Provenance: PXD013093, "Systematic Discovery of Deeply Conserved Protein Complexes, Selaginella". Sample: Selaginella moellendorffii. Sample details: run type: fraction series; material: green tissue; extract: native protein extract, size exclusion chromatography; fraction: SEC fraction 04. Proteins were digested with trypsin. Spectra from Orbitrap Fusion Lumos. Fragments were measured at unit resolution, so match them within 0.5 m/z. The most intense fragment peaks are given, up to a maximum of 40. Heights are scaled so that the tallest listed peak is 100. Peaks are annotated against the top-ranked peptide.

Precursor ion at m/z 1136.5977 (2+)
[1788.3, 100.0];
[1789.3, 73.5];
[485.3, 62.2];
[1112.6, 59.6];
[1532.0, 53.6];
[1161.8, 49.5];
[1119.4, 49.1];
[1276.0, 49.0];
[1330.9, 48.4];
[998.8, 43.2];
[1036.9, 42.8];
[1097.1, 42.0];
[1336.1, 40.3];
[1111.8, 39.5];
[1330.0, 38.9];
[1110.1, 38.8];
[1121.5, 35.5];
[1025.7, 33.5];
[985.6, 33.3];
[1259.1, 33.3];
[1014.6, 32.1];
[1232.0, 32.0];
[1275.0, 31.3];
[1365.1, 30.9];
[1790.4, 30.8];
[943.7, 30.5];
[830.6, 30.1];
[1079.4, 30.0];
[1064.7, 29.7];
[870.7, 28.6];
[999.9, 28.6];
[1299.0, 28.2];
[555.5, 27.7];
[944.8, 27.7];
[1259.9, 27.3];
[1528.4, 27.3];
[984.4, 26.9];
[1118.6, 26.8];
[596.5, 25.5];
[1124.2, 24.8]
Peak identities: [(1788.3, "b17"), (1789.3, "b17 M+1"), (485.3, "y4"), (1532.0, "b15"), (1161.8, "b12"), (998.8, "y8"), (1111.8, "y9"), (1330.0, "y11"), (1259.1, "y10"), (1014.6, "b11"), (1275.0, "b13"), (943.7, "b10"), (830.6, "b9"), (870.7, "y7"), (999.9, "y8 M+1"), (555.5, "b6-H2O"), (1259.9, "y10 M+1"), (596.5, "y5-NH3")]
Interpretation: [Acetyl]-TVASTASGLLAM[Oxidation]LQEQQPQLK
Posterior probability: 0.90
Other candidates: none close
Modifications: acetylation on the N-terminus and oxidation on M12 | Chemical formula: C97H166N26O34S | Calculated monoisotopic mass: 2271.1780 Da | Mass error: +1.2 ppm | Cleavages seen: 8 of 20 | Order not shown by the fragments: T1-L9, P18-K21